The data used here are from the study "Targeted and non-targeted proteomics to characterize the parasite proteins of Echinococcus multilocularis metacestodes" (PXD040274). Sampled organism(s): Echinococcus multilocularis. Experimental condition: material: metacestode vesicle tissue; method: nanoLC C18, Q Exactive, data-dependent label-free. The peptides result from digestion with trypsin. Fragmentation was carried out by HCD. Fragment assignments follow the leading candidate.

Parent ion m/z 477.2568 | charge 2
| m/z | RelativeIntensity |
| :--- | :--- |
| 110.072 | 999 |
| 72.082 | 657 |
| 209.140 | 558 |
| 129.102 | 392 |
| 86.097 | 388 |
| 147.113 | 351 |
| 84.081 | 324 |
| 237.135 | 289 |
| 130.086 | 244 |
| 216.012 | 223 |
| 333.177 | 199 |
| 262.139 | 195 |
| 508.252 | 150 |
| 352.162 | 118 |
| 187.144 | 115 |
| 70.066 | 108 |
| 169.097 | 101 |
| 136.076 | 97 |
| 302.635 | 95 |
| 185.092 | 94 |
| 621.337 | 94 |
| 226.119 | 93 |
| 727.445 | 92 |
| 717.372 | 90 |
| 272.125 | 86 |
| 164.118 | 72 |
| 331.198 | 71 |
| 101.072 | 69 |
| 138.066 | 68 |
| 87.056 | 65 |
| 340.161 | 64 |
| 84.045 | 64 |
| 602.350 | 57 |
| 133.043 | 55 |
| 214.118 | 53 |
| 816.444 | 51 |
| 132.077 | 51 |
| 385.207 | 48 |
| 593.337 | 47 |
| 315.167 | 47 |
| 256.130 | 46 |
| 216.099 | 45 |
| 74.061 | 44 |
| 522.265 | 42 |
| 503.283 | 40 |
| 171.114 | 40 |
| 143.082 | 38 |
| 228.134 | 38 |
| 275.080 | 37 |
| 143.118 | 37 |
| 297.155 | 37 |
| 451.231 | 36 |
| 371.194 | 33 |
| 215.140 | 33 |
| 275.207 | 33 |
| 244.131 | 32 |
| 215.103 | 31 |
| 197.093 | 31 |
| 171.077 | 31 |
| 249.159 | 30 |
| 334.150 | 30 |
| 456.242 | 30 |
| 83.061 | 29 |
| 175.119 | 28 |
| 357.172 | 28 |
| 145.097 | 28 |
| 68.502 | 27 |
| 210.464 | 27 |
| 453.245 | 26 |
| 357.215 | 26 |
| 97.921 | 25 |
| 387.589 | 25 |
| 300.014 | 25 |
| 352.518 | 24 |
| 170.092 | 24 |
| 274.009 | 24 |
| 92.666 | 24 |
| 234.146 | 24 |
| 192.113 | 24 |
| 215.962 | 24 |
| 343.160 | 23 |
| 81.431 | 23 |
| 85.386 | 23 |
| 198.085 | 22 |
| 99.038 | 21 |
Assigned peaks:
147.113	y1 +K
262.139	y2 +D
333.177	y3 +A
503.283	y5 +GI
602.350	y6 +V
717.372	y7 +D
816.444	y8 +V
237.135	b2 +HV
352.162	b3 +D
451.231	b4 +V
226.119	b4^2+
508.252	b5 +G
621.337	b6 +I
129.102	y1-H2O
130.086	y1-NH3
244.131	y2-H2O
315.167	y3-H2O
334.150	b3-H2O
209.140	a2
593.337	a6
143.118	internal GI-CO
171.114	internal GI
215.103	internal VD
272.125	internal DVG
371.194	internal VDVG
385.207	internal DVGI
72.082	immonium V
84.081	immonium K-NH3
86.097	immonium L/I
110.072	immonium H
Call: HVDVGIADK - 99%
Modified residues: none; Share of listed intensity explained: 69%; Backbone bonds with an ion: 8 of 8; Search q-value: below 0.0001; Protein match: Triosephosphate isomerase (EmuJ_000416400, A0A068XX27); Location: 197-205; Neutral mass: 952.499 Da; Order not shown by the fragments: none